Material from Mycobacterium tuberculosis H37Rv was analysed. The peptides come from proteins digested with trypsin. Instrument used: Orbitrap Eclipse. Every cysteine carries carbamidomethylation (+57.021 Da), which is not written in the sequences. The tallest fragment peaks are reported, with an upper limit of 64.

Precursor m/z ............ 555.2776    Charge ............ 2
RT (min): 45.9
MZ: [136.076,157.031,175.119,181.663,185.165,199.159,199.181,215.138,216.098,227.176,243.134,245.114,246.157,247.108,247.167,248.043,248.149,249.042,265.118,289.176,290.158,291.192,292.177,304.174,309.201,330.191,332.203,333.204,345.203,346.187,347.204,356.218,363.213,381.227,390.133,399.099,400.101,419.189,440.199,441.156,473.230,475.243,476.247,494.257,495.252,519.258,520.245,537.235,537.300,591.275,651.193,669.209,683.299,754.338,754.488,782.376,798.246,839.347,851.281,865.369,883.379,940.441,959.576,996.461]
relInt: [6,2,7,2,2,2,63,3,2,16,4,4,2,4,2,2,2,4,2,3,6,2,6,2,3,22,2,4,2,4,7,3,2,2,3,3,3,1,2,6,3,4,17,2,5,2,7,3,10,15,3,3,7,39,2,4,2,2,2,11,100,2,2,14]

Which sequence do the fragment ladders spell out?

The neutral mass is 1108.541 Da for the 2+ precursor at m/z 555.2776.

The y series goes from the C-terminus, and its starting value is water plus a proton (19.018):
y1 175.119: +156.101 = R
y2 246.157: +71.038 = A
y3 347.204: +101.047 = T
y4 476.247: +129.043 = E
y5 591.275: +115.028 = D
y6 754.338: +163.063 = Y
y7 883.379: +129.041 = E
y8 996.461: +113.082 = L/I
Last y -> MH+ (whole peptide): 113.09 = L/I

b-ion series, N-terminus onward, starting at 1.007 (a proton):
b2 227.176: +226.169 = a mass that would fit L/I + L/I
b3 356.218: +129.042 = E

Record: peptide LIEYDETAR, matched; mass 1108.540 Da, calculated. The steps do not tell L from I, so the letters chosen there are not shown by the ladders.

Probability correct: 99%
Interpreted peaks:
imm Y: 136.076
y1: 175.119
a2: 199.181
int IE-CO: 215.138
b2: 227.176
int IE: 243.134
y2: 246.157
y3: 347.204
b3: 356.218
y4: 476.247
y5: 591.275
y6: 754.338
y7-H2O: 865.369
y7: 883.379
y8: 996.461